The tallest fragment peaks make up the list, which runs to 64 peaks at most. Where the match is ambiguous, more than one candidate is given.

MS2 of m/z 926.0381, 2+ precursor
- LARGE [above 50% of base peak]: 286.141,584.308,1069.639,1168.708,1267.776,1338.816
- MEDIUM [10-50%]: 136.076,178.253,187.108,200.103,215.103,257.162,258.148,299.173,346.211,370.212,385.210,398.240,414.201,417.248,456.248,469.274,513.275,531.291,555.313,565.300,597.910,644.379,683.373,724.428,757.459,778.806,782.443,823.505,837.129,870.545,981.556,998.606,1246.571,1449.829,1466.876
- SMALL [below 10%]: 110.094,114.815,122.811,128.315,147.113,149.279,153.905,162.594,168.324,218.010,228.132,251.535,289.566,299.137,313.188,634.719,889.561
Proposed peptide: DVAVQAVVAQILLNAAQK
Probability: 0.99
Lower-ranked matches: none close
Elemental formula: C82H143N23O25
Monoisotopic mass: 1850.0625 Da
Bond coverage: 15 of 17
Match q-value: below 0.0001
Protein match: Peptidase_M16 domain-containing protein (ucr-2.1, G5EDD1)
Order not fixed by the main ion series: D1-V2, A16-Q17
Matched peaks: 147.113 y1, 187.108 a2, 200.103 internal QA, 215.103 b2, 257.162 y2-H2O, 258.148 a3, 286.141 b3, 299.173 internal AVQ, 313.188 internal AQI, 346.211 y3, 370.212 internal AVQA, 385.210 b4, 398.240 internal VAVQ, 417.248 y4, 513.275 b5, 531.291 y5, 584.308 b6, 644.379 y6, 683.373 b7, 757.459 y7, 782.443 b8, 870.545 y8, 998.606 y9, 1069.639 y10, 1168.708 y11, 1267.776 y12, 1338.816 y13, 1466.876 y14

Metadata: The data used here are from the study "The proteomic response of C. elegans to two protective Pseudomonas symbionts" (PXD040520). Organism: Caenorhabditis elegans. The sample: material: whole body; genotype: wild type; treatment: Escherichia coli OP50 (control); time: 12 h post L4 (young adult); medium: peptone-free medium plates. The sample was digested using trypsin. Precursors were fragmented using HCD; instrument: Orbitrap Fusion Lumos.